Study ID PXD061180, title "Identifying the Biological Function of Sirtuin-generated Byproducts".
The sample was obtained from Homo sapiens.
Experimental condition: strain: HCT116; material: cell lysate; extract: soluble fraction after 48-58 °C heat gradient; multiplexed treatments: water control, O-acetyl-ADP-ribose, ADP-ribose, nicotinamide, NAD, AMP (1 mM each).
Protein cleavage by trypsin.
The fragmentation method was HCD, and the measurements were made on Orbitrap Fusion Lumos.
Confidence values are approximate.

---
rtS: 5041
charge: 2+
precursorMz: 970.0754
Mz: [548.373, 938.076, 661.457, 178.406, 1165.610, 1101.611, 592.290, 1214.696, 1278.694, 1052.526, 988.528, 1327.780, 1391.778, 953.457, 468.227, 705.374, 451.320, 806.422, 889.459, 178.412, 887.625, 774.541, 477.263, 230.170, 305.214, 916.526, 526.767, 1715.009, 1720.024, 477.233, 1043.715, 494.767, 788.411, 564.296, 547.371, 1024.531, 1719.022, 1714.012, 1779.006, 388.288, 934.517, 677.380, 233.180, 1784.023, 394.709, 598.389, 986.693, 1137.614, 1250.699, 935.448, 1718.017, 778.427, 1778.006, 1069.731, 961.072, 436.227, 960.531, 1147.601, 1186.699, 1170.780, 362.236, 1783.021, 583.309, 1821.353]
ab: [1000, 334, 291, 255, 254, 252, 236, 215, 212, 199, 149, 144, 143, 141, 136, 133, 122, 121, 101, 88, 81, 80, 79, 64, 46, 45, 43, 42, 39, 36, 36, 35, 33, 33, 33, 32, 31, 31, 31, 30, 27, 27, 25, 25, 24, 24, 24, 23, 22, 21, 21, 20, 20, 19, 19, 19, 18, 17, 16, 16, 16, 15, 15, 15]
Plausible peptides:
  [TMTpro]-GDDITM[Oxidation]VLILPK[TMTpro]	very strong
Modifications: a TMTpro tag on the N-terminus, oxidation on M6 and a TMTpro tag on K12
Formula: C75[13C]14H153N15[15N]4O25S
Theoretical neutral mass: 1938.1357 Da
Precursor error: +0.3 ppm
Share of listed intensity explained: 79%
Observed mass: 1938.136 Da
Ion assignments: y(1) at 451.320; y(2) at 548.373; y(3) at 661.457; y(4) at 774.541; y(5) at 887.625; y(6) at 986.693; b(1) at 362.236; b(2) at 477.263; b(3) at 592.290; b(4) at 705.374; b(5) at 806.422; b(6) at 953.457; b(7) at 1052.526; b(8) at 1165.610; b(9) at 1278.694; b(10) at 1391.778; y(7)-CH4SO at 1069.731; y(8)-CH4SO at 1170.780; b(5)-H2O at 788.411; b(6)-CH4SO at 889.459; b(6)-H2O at 935.448; b(7)-CH4SO at 988.528; b(8)-CH4SO at 1101.611; b(8)-H2O at 1147.601; b(9)-CH4SO at 1214.696; b(10)-CH4SO at 1327.780; a(3) at 564.296; a(4) at 677.380; a(5) at 778.427; a(7) at 1024.531; a(8) at 1137.614; a(9) at 1250.699; parent-CH4SO^2+ at 938.076; parent-H2O^2+ at 961.072; intact tag at 305.214